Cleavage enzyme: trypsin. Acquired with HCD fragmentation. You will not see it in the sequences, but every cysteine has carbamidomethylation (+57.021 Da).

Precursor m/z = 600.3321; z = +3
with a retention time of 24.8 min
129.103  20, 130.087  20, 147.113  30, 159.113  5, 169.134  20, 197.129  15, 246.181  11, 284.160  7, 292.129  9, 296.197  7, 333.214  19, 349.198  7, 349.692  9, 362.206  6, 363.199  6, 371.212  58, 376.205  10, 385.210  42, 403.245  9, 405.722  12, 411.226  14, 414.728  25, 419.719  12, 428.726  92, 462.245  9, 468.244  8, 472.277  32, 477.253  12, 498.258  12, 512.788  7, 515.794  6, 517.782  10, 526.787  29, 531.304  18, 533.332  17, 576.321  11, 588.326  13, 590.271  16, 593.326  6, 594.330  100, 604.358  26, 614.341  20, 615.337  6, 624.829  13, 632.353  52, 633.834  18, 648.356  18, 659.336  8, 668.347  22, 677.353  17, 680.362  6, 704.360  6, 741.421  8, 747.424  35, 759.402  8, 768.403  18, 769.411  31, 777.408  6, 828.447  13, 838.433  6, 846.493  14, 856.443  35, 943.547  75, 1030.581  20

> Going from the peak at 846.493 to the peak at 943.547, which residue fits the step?
The distance between the peaks is 97.054, which fits the residue mass of proline (P), 97.053.

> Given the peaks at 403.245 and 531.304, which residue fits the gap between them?
Gap: 128.059 | Match: glutamine (Q) | Residue mass: 128.059

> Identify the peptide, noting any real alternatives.
RVFQTHSPVVDSISVK
Confidence: confident, 99%
Runners-up: n/a

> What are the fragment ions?
129.103 = y1-H2O; 130.087 = y1-NH3; 147.113 = y1; 169.134 = internal PV-CO; 197.129 = internal PV; 246.181 = y2; 284.160 = internal SPV; 296.197 = internal PVV; 333.214 = y3; 376.205 = b6-H2O 2+; 385.210 = b6 2+; 403.245 = b3; 411.226 = internal PVVD; 419.719 = b7-H2O 2+; 428.726 = b7 2+; 468.244 = b8-H2O 2+; 472.277 = y9 2+; 477.253 = b8 2+; 498.258 = internal PVVDS; 515.794 = y10 2+; 517.782 = b9-H2O 2+; 526.787 = b9 2+; 531.304 = b4; 533.332 = y5; 576.321 = b10 2+; 594.330 = precursor-H2O 3+; 604.358 = a5; 614.341 = b5-H2O; 624.829 = b11-H2O 2+; 632.353 = b5; 633.834 = b11 2+; 648.356 = y6; 668.347 = b12-H2O 2+; 677.353 = b12 2+; 741.421 = a6; 747.424 = y7; 768.403 = b14-H2O 2+; 769.411 = b6; 777.408 = b14 2+; 828.447 = a7; 838.433 = b7-H2O; 846.493 = y8; 856.443 = b7; 943.547 = y9; 1030.581 = y10

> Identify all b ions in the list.
b3, b4, b5, b6, b7, b8, b9, b10, b11, b12 and b14.

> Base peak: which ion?
Ion: precursor-H2O 3+. m/z: 594.330. Corresponds to the whole peptide after loss of water.

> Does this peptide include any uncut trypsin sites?
Yes, 1: after R1.